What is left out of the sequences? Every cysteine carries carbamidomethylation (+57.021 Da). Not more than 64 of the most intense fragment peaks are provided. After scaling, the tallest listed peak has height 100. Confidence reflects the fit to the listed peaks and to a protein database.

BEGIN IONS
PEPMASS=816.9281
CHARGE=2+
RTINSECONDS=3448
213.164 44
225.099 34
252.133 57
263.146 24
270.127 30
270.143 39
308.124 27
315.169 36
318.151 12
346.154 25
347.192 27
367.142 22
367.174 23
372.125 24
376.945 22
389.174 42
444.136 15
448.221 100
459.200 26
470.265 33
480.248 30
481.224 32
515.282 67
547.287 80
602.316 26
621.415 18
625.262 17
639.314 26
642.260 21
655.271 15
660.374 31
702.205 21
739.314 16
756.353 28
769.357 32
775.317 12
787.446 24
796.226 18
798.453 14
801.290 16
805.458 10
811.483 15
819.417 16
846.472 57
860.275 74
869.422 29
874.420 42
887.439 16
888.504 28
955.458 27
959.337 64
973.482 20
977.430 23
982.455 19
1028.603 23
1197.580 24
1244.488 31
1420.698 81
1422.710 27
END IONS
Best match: IVSGSDDLSVIVWDK (confidence 90%)
Monoisotopic mass: 1631.8407 Da; Matched intensity: 25%; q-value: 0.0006; Neutral mass: 1631.842 Da; Stretches of unproven order: I1-V2, S3-L8, W13-K15
Annotation:
  213.164 b2
  448.221 y3
  547.287 y4
  660.374 y5
  846.472 y7
  874.420 b9
  973.482 b10
  1420.698 y13

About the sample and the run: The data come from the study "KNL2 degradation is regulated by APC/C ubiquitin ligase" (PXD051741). Sample source (organism): Arabidopsis thaliana. Sample details: extract: IgG bead affinity purification, in-gel tryptic digest. Protease for the digest: trypsin. The mass spectrometer used for acquisition was maXis.